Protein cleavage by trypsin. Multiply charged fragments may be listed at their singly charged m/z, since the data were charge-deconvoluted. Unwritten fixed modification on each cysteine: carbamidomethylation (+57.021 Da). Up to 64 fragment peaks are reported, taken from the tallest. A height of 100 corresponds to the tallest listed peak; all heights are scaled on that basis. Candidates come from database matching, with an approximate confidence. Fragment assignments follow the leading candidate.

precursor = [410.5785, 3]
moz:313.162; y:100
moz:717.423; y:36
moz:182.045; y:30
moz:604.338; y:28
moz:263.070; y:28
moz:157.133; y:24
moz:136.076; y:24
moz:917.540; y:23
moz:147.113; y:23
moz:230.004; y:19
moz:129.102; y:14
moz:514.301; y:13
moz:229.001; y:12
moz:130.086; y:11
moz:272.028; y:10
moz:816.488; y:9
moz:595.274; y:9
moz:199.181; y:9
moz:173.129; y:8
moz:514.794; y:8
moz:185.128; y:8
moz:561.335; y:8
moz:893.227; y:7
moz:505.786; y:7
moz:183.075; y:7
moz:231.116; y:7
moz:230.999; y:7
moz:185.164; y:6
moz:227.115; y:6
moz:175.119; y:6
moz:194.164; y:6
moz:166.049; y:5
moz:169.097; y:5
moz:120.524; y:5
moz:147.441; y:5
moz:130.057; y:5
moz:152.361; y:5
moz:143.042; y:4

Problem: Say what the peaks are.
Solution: 717.423 (y6); 604.338 (y5); 157.133 (a2); 917.540 (y8); 147.113 (y1); 129.102 (y1-H2O); 514.301 (y9-H2O 2+); 130.086 (y1-NH3); 816.488 (y7); 514.794 (y9-NH3 2+); 185.128 (b2)

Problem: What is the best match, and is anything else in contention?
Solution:
- LAQTVLNTNKK: high

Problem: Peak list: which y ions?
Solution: y1, y5, y6, y7 and y8.

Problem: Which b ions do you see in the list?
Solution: b2.